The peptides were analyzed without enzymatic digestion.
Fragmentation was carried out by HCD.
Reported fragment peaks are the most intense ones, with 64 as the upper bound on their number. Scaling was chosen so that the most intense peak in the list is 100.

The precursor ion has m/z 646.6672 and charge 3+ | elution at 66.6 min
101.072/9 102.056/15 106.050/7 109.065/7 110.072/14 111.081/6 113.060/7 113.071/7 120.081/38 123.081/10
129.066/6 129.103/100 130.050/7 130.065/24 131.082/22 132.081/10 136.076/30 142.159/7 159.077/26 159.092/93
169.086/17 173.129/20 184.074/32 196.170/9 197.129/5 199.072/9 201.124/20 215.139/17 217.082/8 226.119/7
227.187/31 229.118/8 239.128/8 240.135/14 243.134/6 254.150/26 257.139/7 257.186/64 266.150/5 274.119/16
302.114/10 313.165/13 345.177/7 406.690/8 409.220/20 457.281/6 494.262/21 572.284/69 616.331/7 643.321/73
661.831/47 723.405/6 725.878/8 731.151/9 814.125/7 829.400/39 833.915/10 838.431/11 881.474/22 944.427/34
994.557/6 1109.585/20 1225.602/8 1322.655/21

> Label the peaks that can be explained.
102.056 immonium E | 131.082 a2 | 136.076 immonium Y | 159.077 b2 | 159.092 immonium W | 173.129 SL-CO internal | 199.072 SE-H2O internal | 201.124 SL internal | 217.082 SE internal | 229.118 ID internal | 254.150 b3-H2O | 266.150 PPA internal | 274.119 DW-CO internal | 302.114 DW internal | 345.177 SEK internal | 406.690 y6-NH3(2+) | 409.220 y3 | 494.262 PPAID internal | 572.284 y4 | 616.331 b6 | 643.321 y5 | 661.831 y11(2+) | 725.878 y12(2+) | 829.400 y6 | 833.915 y14(2+) | 881.474 b9 | 944.427 y7 | 994.557 b10 | 1109.585 b11 | 1225.602 y10 | 1322.655 y11

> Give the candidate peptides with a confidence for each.
ASLSEKPPAIDWAYYRA
How sure: 0.99

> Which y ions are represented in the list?
y3, y4, y5, y6, y7, y10, y11, y12 and y14.

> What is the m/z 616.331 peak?
The ion b6 gives the peak at m/z 616.331; it corresponds to the first 6 residues (ASLSEK), charge 1+.

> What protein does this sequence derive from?
ATP synthase peripheral stalk subunit d, mitochondrial (Atp5pd, Q9DCX2), residues 43 to 59.